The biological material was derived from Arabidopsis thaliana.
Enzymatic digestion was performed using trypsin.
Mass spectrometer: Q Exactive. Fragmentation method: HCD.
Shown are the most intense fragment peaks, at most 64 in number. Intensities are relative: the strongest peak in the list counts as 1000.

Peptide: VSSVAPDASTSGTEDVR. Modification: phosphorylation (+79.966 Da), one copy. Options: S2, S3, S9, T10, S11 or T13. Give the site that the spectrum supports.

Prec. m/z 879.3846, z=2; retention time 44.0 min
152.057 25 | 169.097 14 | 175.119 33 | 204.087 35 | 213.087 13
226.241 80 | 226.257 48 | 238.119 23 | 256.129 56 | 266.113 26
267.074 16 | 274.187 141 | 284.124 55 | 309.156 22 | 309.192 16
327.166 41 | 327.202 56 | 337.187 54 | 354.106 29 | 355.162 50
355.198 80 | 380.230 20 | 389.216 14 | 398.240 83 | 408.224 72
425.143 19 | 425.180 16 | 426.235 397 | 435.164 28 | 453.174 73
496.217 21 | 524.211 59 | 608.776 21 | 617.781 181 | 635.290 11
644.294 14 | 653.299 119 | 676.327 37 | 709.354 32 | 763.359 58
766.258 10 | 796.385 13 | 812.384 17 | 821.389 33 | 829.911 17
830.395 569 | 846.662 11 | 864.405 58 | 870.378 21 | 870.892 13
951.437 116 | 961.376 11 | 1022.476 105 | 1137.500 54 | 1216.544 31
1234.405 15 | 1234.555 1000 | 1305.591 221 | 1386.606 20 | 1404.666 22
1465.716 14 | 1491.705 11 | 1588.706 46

The residue carrying it is S2: VS[Phospho]SVAPDASTSGTEDVR. What is seen for b2 at 267.074 and y15 at 1491.705 fits S2 and does not fit S3. What is seen for y12²⁺ at 617.781, y12 at 1234.555 and y13 at 1305.591 fits S2 and does not fit S9. There is a fit between y12²⁺ at 617.781, y12 at 1234.555 and y13 at 1305.591 and S2, and none between y12²⁺ at 617.781, y12 at 1234.555 and y13 at 1305.591 and T10.

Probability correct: 0.98
Identified fragments:
ion	m/z
b2-H3PO4	169.097
y1	175.119
internal-PD	213.087
b3-H3PO4	256.129
b2	267.074
y2	274.187
internal-APD	284.124
b3	354.106
internal-APDA	355.162
b4-H3PO4	355.198
y3	389.216
internal-S[Phospho]SVA	425.143
a4	425.180
b5-H3PO4	426.235
b4-H2O	435.164
b4	453.174
a5	496.217
b5	524.211
y12-H2O²⁺	608.776
y12²⁺	617.781
y13-H2O²⁺	644.294
y13²⁺	653.299
y6	676.327
b8-H3PO4	709.354
y7	763.359
b9-H3PO4	796.385
precursor-H3PO4²⁺	830.395
y8	864.405
precursor-H2O²⁺	870.378
y9	951.437
y10	1022.476
y11	1137.500
y12-H2O	1216.544
y12	1234.555
y13	1305.591
b15-H3PO4	1386.606
y14	1404.666
y15	1491.705